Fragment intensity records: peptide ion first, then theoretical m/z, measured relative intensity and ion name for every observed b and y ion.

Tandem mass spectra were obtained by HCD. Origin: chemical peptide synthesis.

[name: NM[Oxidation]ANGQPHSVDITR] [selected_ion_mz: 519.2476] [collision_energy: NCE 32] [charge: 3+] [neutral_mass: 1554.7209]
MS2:
175.12[12] = y1
262.09[43] = b2
276.17[5] = y2
333.12[7] = b3
389.25[29] = y3
414.22[16] = y7^2+
447.17[2] = b4
462.75[96] = y8^2+
504.28[17] = y4
526.78[2] = y9^2+
555.29[26] = y10^2+
603.35[18] = y5
612.31[73] = y11^2+
647.83[69] = y12^2+
690.38[69] = y6
721.35[4] = y13^2+
827.44[16] = y7
924.49[100] = y8
1109.57[3] = y10

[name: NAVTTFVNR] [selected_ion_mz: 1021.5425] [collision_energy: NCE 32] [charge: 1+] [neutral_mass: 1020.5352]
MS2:
175.12[100] = y1
186.09[46] = b2
285.16[81] = b3
289.16[31] = y2
386.20[25] = b4
535.30[26] = y4
634.32[16] = b6
636.35[17] = y5
733.39[12] = b7
737.39[15] = y6
907.50[13] = y8

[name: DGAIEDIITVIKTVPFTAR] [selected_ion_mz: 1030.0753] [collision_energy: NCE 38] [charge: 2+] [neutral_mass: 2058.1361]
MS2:
173.06[16] = b2
175.12[47] = y1
244.09[100] = b3
357.18[23] = b4
591.32[30] = y5
601.25[23] = b6
690.39[57] = y6
791.44[45] = y7
919.54[62] = y8
1032.62[66] = y9
1131.69[18] = y10
1232.74[87] = y11
1345.82[51] = y12

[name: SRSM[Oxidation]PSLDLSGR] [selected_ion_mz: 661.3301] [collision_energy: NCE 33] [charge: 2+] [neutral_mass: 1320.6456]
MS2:
175.12[13] = y1
232.14[2] = y2
244.14[11] = b2
331.17[6] = b3
422.73[3] = y8^2+
432.26[100] = y4
478.21[6] = b4
496.25[2] = y9^2+
547.28[8] = y5
660.37[3] = y6
747.40[6] = y7
844.45[46] = y8
890.40[33] = b8
1003.49[3] = b9
1078.52[6] = y10

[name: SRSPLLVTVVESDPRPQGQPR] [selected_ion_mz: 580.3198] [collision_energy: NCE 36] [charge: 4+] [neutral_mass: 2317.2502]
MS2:
175.12[8] = y1
200.62[2] = y3^2+
272.17[2] = y2
377.23[1] = b7^2+
468.26[100] = y8^2+
541.31[11] = b5
569.29[4] = y10^2+
585.31[2] = y5
633.81[7] = y11^2+
654.39[20] = b6
682.36[10] = y6
683.35[15] = y12^2+
715.39[2] = b20^3+
732.88[5] = y13^2+
753.46[6] = b7
783.41[8] = y14^2+
854.51[4] = b8
953.58[3] = b9

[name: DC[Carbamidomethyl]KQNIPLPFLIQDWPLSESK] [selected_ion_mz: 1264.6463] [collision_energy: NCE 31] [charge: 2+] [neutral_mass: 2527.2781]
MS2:
147.11[3] = y1
234.14[13] = y2
276.06[23] = b2
363.19[9] = y3
404.16[17] = b3
450.22[30] = y4
532.22[34] = b4
563.30[11] = y5
646.26[40] = b5
660.36[90] = y6
759.35[100] = b6
846.44[66] = y7
856.40[16] = b7
961.46[17] = y8
969.48[31] = b8
1089.52[19] = y9
1202.61[11] = y10
1213.60[7] = b10
1315.69[9] = y11
1326.69[4] = b11
1439.77[4] = b12
1462.76[2] = y12
1559.81[33] = y13
1682.86[5] = b14
1769.95[42] = y15

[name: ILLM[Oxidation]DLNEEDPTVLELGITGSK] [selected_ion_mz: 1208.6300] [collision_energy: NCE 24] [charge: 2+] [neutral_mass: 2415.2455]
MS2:
227.18[6] = b2
234.14[1] = y2
291.17[16] = y3
340.26[8] = b3
392.21[46] = y4
487.29[16] = b4
505.30[7] = y5
562.32[48] = y6
602.32[28] = b5
675.40[34] = y7
715.41[24] = b6
804.45[39] = y8
829.45[17] = b7
917.53[66] = y9
958.49[24] = b8
1016.60[11] = y10
1039.00[25] = y19^2+
1087.53[28] = b9
1095.55[45] = y20^2+
1117.65[2] = y11
1152.09[5] = y21^2+
1202.56[60] = b10
1214.70[100] = y12
1329.73[58] = y13
1400.66[5] = b12
1458.77[42] = y14
1499.73[21] = b13
1587.81[30] = y15
1612.81[10] = b14
1701.85[39] = y16
1741.86[8] = b15
1814.94[8] = y17
1854.94[8] = b16
1911.96[2] = b17
1929.97[11] = y18

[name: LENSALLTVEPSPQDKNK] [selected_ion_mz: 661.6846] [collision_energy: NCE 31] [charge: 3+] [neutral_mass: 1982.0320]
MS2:
131.08[1] = y2^2+
147.11[3] = y1
243.13[58] = b2
261.16[8] = y2
357.18[7] = b3
365.20[9] = y6^2+
389.25[10] = y3
408.71[2] = y7^2+
444.21[3] = b4
457.24[22] = y8^2+
504.28[7] = y4
515.25[8] = b5
521.76[4] = y9^2+
571.30[5] = y10^2+
621.82[16] = y11^2+
628.33[7] = b6
632.34[2] = y5
678.36[20] = y12^2+
729.39[38] = y6
734.90[16] = y13^2+
741.41[2] = b7
770.42[11] = y14^2+
813.94[10] = y15^2+
816.42[9] = y7
842.46[3] = b8
861.95[5] = b16^2+
870.96[33] = y16^2+
913.47[100] = y8
935.48[12] = y17^2+
1042.52[28] = y9
1141.58[18] = y10
1242.63[31] = y11
1355.72[12] = y12
1468.80[3] = y13
1539.84[1] = y14

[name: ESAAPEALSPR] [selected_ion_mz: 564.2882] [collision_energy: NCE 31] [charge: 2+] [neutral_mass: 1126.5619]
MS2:
175.12[1] = y1
217.08[3] = b2
272.17[3] = y2
288.12[14] = b3
359.16[3] = b4
359.20[8] = y3
385.21[34] = y7^2+
420.73[2] = y8^2+
472.29[5] = y4
543.32[17] = y5
672.37[10] = y6
769.42[100] = y7
840.46[10] = y8
911.49[7] = y9
998.53[1] = y10

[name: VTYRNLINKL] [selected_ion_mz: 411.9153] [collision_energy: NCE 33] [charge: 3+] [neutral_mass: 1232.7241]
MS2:
132.10[22] = y1
201.12[36] = b2
260.20[100] = y2
374.24[58] = y3
435.78[4] = y7^2+
487.32[16] = y4
517.31[31] = y8^2+
520.29[17] = b4
551.82[3] = b9^2+
567.84[50] = y9^2+
634.33[39] = b5
714.45[2] = y6
747.41[23] = b6
860.50[5] = b7
870.55[6] = y7
974.54[3] = b8

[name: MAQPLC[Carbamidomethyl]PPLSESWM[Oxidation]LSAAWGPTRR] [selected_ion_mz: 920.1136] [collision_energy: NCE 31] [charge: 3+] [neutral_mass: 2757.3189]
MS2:
175.12[22] = y1
203.08[17] = b2
331.14[32] = b3
428.20[4] = b4
541.28[5] = b5
701.31[6] = b6
724.37[3] = y12^2+
767.88[5] = y13^2+
772.42[3] = y6
832.40[3] = y14^2+
843.46[2] = y7
875.92[7] = y15^2+
932.46[4] = y16^2+
980.99[16] = y17^2+
1029.51[100] = y18^2+
1109.53[29] = y19^2+
1166.07[9] = y20^2+
1214.60[54] = y21^2+
1278.63[3] = y22^2+

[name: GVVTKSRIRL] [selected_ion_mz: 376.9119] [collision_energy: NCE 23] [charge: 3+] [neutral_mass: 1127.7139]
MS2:
132.10[1] = y1
157.10[6] = b2
256.17[1] = b3
322.71[1] = y5^2+
357.21[1] = b4
364.72[1] = b7^2+
386.76[3] = y6^2+
401.29[1] = y3
421.27[1] = b8^2+
437.29[32] = y7^2+
486.82[100] = y8^2+
536.35[1] = y9^2+
572.34[1] = b6
644.42[1] = y5

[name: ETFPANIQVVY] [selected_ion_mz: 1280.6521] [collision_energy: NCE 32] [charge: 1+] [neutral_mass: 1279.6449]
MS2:
281.15[38] = y2
378.17[28] = b3
475.22[26] = b4
546.26[30] = b5
660.30[83] = b6
773.38[100] = b7
901.44[44] = b8
1000.51[34] = b9

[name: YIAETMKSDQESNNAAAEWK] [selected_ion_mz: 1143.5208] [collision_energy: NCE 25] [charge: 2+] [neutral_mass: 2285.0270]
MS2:
147.11[7] = y1
333.19[100] = y2
462.23[38] = y3
533.27[42] = y4
604.31[28] = y5
709.32[18] = b6
837.42[18] = b7
841.87[15] = b15^2+
924.45[16] = b8
969.93[14] = y17^2+
990.46[27] = y9
1005.45[26] = y18^2+
1039.48[17] = b9
1247.57[20] = y11
1296.58[14] = b11
1362.59[21] = y12
1449.62[48] = y13